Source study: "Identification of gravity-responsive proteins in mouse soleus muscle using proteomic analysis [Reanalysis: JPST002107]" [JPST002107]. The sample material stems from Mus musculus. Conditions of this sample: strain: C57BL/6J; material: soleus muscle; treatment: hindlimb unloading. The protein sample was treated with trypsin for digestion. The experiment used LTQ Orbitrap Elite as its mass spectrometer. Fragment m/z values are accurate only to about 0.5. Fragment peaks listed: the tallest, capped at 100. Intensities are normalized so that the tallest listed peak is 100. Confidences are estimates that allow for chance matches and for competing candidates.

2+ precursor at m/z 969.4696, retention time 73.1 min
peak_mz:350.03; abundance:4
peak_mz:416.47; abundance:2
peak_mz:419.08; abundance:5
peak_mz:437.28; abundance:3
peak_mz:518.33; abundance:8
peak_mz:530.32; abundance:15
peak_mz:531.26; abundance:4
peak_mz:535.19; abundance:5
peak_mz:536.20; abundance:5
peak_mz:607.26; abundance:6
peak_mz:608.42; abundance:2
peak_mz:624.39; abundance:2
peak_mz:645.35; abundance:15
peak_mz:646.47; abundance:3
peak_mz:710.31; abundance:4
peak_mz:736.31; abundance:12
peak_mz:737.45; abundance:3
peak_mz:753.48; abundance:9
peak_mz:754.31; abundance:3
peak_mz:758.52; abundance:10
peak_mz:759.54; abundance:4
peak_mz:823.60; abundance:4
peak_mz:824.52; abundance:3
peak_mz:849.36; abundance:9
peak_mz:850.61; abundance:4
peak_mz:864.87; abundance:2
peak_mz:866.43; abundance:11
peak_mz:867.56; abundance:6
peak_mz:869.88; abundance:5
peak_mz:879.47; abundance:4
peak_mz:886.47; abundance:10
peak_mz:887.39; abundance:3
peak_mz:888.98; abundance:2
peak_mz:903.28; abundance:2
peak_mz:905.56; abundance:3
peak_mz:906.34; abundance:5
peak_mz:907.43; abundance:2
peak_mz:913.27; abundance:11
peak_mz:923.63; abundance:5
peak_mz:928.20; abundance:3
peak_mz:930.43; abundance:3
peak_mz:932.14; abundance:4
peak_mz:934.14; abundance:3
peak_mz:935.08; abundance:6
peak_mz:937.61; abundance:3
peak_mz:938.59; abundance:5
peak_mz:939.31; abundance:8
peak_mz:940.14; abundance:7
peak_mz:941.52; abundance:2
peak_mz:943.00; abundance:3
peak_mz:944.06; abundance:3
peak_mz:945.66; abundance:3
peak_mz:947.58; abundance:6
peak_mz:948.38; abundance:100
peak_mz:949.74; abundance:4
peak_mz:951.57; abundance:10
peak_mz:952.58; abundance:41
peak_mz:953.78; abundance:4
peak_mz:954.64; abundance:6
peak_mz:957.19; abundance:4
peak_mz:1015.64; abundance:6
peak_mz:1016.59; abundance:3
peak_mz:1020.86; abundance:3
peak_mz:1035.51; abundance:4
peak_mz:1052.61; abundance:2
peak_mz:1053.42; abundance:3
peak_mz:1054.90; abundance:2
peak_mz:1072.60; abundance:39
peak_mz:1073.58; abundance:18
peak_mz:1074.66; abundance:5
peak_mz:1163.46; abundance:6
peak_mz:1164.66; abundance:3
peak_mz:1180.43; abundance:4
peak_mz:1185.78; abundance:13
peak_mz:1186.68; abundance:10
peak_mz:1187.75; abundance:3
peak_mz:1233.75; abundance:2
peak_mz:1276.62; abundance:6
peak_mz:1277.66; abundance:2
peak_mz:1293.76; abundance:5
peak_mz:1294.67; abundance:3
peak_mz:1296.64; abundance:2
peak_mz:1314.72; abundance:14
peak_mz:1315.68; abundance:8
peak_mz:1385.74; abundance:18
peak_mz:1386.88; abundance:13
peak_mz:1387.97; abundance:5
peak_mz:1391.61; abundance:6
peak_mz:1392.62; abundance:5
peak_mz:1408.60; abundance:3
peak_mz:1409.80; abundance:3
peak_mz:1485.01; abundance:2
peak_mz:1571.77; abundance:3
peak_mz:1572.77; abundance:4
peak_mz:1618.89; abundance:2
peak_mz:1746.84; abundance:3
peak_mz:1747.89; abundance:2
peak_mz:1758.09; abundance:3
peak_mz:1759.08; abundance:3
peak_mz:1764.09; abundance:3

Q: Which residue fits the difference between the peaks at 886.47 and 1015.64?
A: Taking the difference yields 129.17, in agreement with glutamate (E), residue mass 129.04.

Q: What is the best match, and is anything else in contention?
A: (+43.01)-HADSVAELGEQIDNLQR, 90%

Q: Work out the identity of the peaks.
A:
m/z 530.32: y4
m/z 531.26: y4 M+1
m/z 535.19: b5-H2O
m/z 624.39: b6
m/z 645.35: y5
m/z 646.47: y5 M+1
m/z 736.31: b7-NH3
m/z 737.45: b7-NH3 M+1
m/z 753.48: b7
m/z 754.31: b7 M+1
m/z 758.52: y6
m/z 759.54: y6 M+1
m/z 866.43: b8
m/z 867.56: b8 M+1
m/z 879.47: y16 2+
m/z 886.47: y7
m/z 887.39: y7 M+1
m/z 905.56: b9-H2O
m/z 1015.64: y8
m/z 1016.59: y8 M+1
m/z 1052.61: b10
m/z 1072.60: y9
m/z 1073.58: y9 M+1
m/z 1163.46: b11-NH3
m/z 1164.66: b11-NH3 M+1
m/z 1185.78: y10
m/z 1186.68: y10 M+1
m/z 1276.62: b12-NH3
m/z 1277.66: b12-NH3 M+1
m/z 1293.76: b12
m/z 1294.67: b12 M+1
m/z 1296.64: y11-H2O
m/z 1314.72: y11
m/z 1315.68: y11 M+1
m/z 1385.74: y12
m/z 1386.88: y12 M+1
m/z 1391.61: b13-NH3
m/z 1392.62: b13-NH3 M+1
m/z 1408.60: b13
m/z 1571.77: y14
m/z 1572.77: y14 M+1
m/z 1746.84: b16-NH3
m/z 1747.89: b16-NH3 M+1

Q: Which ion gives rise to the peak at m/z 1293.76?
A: The ion b12 accounts for m/z 1293.76: the first 12 residues (HADSVAELGEQI), charge 1+.

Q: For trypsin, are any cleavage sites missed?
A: Zero missed sites.